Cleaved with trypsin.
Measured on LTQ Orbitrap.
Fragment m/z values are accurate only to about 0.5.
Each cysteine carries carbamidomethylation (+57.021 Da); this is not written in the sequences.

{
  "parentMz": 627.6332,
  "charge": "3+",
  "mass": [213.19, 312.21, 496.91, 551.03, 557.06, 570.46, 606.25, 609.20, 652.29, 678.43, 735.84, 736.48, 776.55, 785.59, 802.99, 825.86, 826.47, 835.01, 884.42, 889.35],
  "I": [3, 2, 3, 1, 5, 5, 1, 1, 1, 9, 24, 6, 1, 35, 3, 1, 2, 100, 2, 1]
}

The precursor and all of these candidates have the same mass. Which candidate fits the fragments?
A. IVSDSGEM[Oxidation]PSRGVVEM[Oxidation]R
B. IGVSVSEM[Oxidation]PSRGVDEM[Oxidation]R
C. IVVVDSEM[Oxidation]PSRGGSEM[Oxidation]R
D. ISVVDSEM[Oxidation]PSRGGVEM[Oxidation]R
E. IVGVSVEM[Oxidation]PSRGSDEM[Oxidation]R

Answer: C, IVVVDSEM[Oxidation]PSRGGSEM[Oxidation]R. Matched b and y ion counts: 3 for A, 2 for B, 11 for C, 2 for D and 3 for E.

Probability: 0.99
Fragment assignments: b2 at 213.19 | y9++ at 496.91 | y15+++ at 557.06 | y10++ at 570.46 | y12++ at 678.43 | y13++ at 735.84 | y14++ at 785.59 | y15++ at 835.01 | b8 at 889.35